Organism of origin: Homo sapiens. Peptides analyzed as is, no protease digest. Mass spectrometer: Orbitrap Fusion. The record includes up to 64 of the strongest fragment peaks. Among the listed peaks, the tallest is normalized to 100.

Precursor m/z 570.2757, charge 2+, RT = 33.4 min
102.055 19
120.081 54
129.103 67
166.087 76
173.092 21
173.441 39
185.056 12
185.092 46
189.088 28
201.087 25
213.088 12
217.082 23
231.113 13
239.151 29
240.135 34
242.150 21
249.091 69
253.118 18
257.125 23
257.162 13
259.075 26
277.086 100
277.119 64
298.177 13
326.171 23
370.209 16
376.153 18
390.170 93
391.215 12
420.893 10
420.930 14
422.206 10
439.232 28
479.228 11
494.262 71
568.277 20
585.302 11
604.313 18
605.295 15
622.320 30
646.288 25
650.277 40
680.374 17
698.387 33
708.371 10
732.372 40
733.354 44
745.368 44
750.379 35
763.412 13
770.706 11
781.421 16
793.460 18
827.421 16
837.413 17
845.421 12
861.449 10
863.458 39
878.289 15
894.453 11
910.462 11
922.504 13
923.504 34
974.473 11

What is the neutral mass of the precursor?
Take the m/z, subtract 1.00728, multiply what remains by 2, and you get 1138.537 Da.

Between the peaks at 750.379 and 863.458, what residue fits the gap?
A gap of 113.079 fits leucine or isoleucine (L/I), residue mass 113.084.

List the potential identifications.
M(+15.99)ELQQKAEF
Est. probability: 99%

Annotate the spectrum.
277.086 (b(2)), 390.170 (b(3)), 166.087 (y(1)), 494.262 (y(4)), 249.091 (a(2)), 277.119 (y(2)-H2O), 120.081 (immonium F), 733.354 (y(6)-NH3), 732.372 (y(6)-H2O), 863.458 (y(7)), 750.379 (y(6)), 622.320 (y(5)), 259.075 (b(2)-H2O), 646.288 (b(5)), 201.087 (int AE), 257.125 (int QQ), 326.171 (b(3)-CH4SO), 173.092 (int AE-CO), 242.150 (int LQ), 102.055 (immonium E), 604.313 (y(5)-H2O), 781.421 (b(7)-CH4SO), 370.209 (int LQQ), 605.295 (y(5)-NH3), 257.162 (int QK), 213.088 (b(2)-CH4SO), 845.421 (b(7)), 910.462 (b(8)-CH4SO)

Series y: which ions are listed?
y1, y4, y5, y6 and y7.

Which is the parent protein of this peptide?
Centromere protein F (CENPF, P49454), residues 701 to 709.